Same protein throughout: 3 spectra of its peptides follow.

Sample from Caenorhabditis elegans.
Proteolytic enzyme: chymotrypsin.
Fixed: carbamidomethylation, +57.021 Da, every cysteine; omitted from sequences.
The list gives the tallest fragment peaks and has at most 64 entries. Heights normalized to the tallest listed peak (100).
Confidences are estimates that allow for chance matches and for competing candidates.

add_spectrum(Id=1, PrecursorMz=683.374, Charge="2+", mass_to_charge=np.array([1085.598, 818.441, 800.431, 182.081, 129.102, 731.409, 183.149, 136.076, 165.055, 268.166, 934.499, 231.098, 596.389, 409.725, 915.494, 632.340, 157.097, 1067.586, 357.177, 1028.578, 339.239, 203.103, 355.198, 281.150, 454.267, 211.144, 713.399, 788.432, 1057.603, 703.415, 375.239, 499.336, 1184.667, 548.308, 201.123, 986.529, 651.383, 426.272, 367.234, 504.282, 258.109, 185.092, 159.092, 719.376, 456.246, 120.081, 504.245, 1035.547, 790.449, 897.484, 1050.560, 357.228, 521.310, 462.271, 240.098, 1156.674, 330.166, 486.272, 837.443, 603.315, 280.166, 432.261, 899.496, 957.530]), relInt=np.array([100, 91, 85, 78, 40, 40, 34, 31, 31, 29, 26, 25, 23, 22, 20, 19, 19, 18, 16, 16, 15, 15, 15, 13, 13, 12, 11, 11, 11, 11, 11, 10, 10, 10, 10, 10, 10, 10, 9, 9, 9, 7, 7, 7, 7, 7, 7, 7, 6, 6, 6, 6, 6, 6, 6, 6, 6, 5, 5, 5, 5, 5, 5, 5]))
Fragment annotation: 182.081 [y1 +Y], 281.150 [y2 +V], 548.308 [y5 +PIG], 375.239 [b3 +KFV], 504.282 [b4 +E], 632.340 [b5 +Q], 731.409 [b6 +V], 818.441 [b7 +S], 409.725 [b7^2], 915.494 [b8 +P], 1028.578 [b9 +I], 1085.598 [b10 +G], 1184.667 [b11 +V], 357.228 [b3-H2O], 486.272 [b4-H2O], 713.399 [b6-H2O], 800.431 [b7-H2O], 897.484 [b8-H2O], 1067.586 [b10-H2O], 703.415 [a6], 790.449 [a7], 1057.603 [a10], 1156.674 [a11], 129.102 [GV-CO internal], 157.097 [GV internal], 183.149 [PI-CO internal], 185.092 [SP internal], 211.144 [PI internal], 240.098 [EQ-H2O internal], 258.109 [EQ internal], 268.166 [PIG internal], 355.198 [SPIG internal], 357.177 [VEQ internal], 367.234 [PIGV internal], 456.246 [VEQV internal], 504.245 [FVEQ internal], 120.081 [immonium F], 136.076 [immonium Y]
Call: KFVEQVSPIGVY, 99%

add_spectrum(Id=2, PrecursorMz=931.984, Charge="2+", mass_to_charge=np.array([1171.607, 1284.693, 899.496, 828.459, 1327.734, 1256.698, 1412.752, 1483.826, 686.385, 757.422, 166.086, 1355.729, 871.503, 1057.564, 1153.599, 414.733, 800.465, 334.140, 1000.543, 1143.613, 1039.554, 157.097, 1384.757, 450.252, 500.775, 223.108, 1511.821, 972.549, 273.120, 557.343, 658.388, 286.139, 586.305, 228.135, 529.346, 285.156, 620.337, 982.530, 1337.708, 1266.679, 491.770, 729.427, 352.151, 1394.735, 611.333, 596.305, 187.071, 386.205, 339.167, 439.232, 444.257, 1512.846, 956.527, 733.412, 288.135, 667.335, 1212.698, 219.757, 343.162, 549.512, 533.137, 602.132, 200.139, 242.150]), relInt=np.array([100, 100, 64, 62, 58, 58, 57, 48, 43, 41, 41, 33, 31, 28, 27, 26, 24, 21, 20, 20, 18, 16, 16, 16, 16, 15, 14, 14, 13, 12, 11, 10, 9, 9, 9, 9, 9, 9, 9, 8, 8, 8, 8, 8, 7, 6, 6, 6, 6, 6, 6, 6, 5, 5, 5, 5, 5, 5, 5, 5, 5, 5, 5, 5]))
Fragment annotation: 166.086 [y1 +F], 223.108 [y2 +G], 352.151 [y3 +E], 444.257 [b4], 557.343 [b5 +I], 686.385 [b6 +E], 757.422 [b7 +A], 828.459 [b8 +A], 899.496 [b9 +A], 450.252 [b9^2], 1000.543 [b10 +T], 500.775 [b10^2], 1057.564 [b11 +G], 1171.607 [b12 +N], 586.305 [b12^2], 1284.693 [b13 +L], 1355.729 [b14 +A], 1412.752 [b15 +G], 1511.821 [b16 +V], 334.140 [y3-H2O], 982.530 [b10-H2O], 491.770 [b10-H2O^2], 1039.554 [b11-H2O], 1153.599 [b12-H2O], 1266.679 [b13-H2O], 1337.708 [b14-H2O], 1394.735 [b15-H2O], 529.346 [a5], 658.388 [a6], 729.427 [a7], 800.465 [a8], 871.503 [a9], 972.549 [a10], 1143.613 [a12], 1256.698 [a13], 1327.734 [a14], 1384.757 [a15], 1483.826 [a16], 157.097 [GV internal], 187.071 [EG internal], 200.139 [NL-CO internal], 228.135 [NL internal], 242.150 [LAG internal], 273.120 [TGN internal], 285.156 [GNL internal], 286.139 [GVE internal], 343.162 [EAAA internal], 386.205 [TGNL internal]
Call: RVSTIEAAATGNLAGVEGF, 99%

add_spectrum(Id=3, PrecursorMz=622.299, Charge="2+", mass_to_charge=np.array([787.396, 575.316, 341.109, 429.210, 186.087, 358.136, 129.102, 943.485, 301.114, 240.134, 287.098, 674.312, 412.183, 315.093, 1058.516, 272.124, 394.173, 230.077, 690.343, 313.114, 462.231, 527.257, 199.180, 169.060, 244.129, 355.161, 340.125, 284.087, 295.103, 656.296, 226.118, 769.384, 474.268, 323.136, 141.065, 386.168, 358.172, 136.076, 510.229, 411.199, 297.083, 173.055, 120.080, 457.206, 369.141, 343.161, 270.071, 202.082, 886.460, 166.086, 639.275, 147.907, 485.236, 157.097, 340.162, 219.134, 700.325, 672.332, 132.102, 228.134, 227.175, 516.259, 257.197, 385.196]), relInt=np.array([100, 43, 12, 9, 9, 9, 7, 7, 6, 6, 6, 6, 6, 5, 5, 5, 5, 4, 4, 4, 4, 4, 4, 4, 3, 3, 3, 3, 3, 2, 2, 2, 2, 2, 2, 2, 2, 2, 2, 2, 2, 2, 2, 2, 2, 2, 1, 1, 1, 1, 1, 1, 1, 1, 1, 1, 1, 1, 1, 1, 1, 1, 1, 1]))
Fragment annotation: 132.102 [y1 +L], 474.268 [y4 +GRE], 575.316 [y5 +T], 690.343 [y6 +D], 787.396 [y7 +P], 886.460 [y8 +V], 943.485 [y9 +G], 1058.516 [y10 +D], 186.087 [b2 +AN], 301.114 [b3 +D], 358.136 [b4 +G], 457.206 [b5 +V], 672.332 [y6-H2O], 769.384 [y7-H2O], 385.196 [y7-H2O^2], 169.060 [b2-NH3], 284.087 [b3-NH3], 340.125 [b4-H2O], 341.109 [b4-NH3], 429.210 [a5], 129.102 [GV-CO internal], 157.097 [GV internal], 173.055 [DG internal], 202.082 [ND-CO internal], 230.077 [ND internal], 272.124 [DGV internal], 287.098 [NDG internal], 386.168 [NDGV internal], 527.257 [PDTGR internal], 656.296 [PDTGRE internal]
Call: ANDGVPDTGREL, 99%

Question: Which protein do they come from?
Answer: DNA replication licensing factor mcm-5 (mcm-5, Q21902).

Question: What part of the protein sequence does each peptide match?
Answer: ANDGVPDTGREL (17-28), KFVEQVSPIGVY (391-402), RVSTIEAAATGNLAGVEGF (669-687).

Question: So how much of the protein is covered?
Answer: Residue count: 43 covered of 759 total (6%).